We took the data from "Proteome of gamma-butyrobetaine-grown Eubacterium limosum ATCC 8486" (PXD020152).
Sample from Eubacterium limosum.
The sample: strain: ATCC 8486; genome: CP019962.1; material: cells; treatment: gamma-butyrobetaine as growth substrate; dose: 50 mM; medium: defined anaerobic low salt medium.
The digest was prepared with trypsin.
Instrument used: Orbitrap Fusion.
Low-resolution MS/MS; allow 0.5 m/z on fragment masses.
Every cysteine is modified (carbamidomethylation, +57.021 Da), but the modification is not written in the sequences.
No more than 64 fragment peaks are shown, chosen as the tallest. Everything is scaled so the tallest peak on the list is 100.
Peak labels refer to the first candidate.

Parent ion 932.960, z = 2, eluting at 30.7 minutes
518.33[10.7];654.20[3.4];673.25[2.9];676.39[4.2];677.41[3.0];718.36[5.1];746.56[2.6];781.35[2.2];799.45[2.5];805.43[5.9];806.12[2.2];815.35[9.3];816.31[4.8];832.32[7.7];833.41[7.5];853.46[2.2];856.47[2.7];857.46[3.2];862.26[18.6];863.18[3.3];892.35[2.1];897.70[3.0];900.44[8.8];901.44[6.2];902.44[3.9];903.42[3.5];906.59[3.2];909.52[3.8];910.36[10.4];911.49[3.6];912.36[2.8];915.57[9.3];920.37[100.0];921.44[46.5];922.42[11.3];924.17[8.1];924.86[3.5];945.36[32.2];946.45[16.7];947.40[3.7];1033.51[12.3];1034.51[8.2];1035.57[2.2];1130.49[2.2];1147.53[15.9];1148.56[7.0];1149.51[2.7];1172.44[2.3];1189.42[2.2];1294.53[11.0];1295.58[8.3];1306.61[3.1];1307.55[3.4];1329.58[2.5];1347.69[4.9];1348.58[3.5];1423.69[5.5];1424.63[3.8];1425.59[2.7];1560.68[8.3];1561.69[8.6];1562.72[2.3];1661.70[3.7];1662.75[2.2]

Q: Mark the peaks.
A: 518.33 y5, 676.39 y7 +GT, 920.37 y9 +PM(+15.99), 1033.51 y10 +L, 1147.53 y11 +N, 1294.53 y12 +F, 1423.69 y13 +E, 862.26 y16++ +LGE, 718.36 b7, 832.32 b8 +N, 945.36 b9 +L, 1189.42 b11 +PM(+15.99), 1347.69 b13 +GT, 1560.68 b15 +NV, 1661.70 b16 +T, 1130.49 y11-NH3, 815.35 b8-NH3, 1172.44 b11-NH3, 1329.58 b13-H2O, 924.17 precursor-H2O++, 816.31 b8-NH3 13C, 921.44 y9 13C, 946.45 b9 13C, 1034.51 y10 13C, 1148.56 y11 13C, 1295.58 y12 13C, 1348.58 b13 13C, 1424.63 y13 13C, 1561.69 b15 13C, 1662.75 b16 13C

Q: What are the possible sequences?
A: AALGEEFNLPM(+15.99)GTNVTGK
How sure: 99%
Other possibilities: none found

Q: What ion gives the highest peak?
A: The annotation at m/z 920.37 is y9, which stands for the last 9 residues (PMGTNVTGK), charge 1+.